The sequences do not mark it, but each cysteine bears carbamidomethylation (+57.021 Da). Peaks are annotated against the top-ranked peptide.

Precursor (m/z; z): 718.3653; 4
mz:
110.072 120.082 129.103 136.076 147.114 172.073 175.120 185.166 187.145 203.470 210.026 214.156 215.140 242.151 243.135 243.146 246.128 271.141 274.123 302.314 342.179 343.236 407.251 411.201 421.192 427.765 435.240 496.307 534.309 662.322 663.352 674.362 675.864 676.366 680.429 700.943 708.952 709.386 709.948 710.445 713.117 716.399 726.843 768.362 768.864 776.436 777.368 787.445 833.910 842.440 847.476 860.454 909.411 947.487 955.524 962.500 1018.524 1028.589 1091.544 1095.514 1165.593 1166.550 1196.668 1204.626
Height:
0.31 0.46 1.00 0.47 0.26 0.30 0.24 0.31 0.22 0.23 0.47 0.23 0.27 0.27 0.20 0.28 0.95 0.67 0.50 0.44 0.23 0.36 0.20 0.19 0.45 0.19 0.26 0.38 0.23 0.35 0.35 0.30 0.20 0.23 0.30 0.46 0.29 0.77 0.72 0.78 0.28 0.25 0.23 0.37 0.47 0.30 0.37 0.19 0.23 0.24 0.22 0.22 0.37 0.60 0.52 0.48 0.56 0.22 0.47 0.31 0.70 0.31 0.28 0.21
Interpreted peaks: y1 +K at 147.114 | y3 +CK at 435.240 | y4 +V at 534.309 | y5 +E at 663.352 | y6 +I at 776.436 | y7 +A at 847.476 | y8 +D at 962.500 | y9 +E at 1091.544 | y10 +L at 1204.626 | b12++ at 662.322 | b13++ +E at 726.843 | b14++ +T at 777.368 | b15++ +L at 833.910 | y1-H2O at 129.103 | b14-H2O++ at 768.362 | Imm-H at 110.072 | Imm-F at 120.082 | b14-H2O++ 13C at 768.864
Top hit: KPFPINHGETSDETLLEDAIEVCKK, confident, 99%
Intensity explained: 28%
Cleavages seen: 12 of 24
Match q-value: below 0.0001
Protein match: Ubiquitin carboxyl-terminal hydrolase isozyme L3 (UCHL3, Q2TBG8)
Observed mass: 2869.432 Da
Order not shown by the fragments: K1-D12, C23-K24

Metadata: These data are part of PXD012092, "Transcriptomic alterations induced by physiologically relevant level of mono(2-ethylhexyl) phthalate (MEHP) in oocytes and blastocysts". Biological source: Bos taurus. The study tests whether a physiologically relevant residual level of MEHP (20 nM) during in vitro maturation of bovine oocytes alters the oocytes and the blastocysts derived from them. The oocytes were matured with or without MEHP for 22 h, and a feasibility proteomic comparison was made on pools of 200 mature oocytes per group (control and MEHP). Recorded for this sample: material: in vitro matured oocytes (pool of 200). For digestion, trypsin was used. Acquisition was done on Q Exactive.